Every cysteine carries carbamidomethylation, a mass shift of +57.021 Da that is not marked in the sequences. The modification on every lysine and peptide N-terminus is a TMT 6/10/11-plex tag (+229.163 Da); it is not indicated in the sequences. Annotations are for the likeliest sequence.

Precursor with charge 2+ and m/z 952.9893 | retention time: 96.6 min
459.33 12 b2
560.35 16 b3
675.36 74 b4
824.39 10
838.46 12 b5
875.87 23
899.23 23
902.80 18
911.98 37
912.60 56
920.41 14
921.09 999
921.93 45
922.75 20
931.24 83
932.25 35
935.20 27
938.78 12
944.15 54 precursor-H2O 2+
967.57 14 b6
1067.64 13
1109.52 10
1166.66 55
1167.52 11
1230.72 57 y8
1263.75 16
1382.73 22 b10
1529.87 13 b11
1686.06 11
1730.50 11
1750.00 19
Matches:
1. TQTDYENSLTM(+15.99)K (prob. 0.99)
Mods: oxidation on M11 | Chemical formula: C75[13C]8H135N17[15N]2O29S | Calculated mass: 1903.9603 Da | Error: +2.0 ppm | Matched intensity: 15% | Bond coverage: 7 of 11 | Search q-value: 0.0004 | Source protein: Anoctamin-6 (Ano6, Q6P9J9) | Neutral mass: 1903.964 Da | Order not fixed by the main ion series: T1-Q2, N7-T10

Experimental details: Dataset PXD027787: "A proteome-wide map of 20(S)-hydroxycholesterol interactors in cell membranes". Taxonomy: Mus musculus. Proteolysis: trypsin. Fragmented by CID. Expect fragment mass errors of up to 0.5 m/z.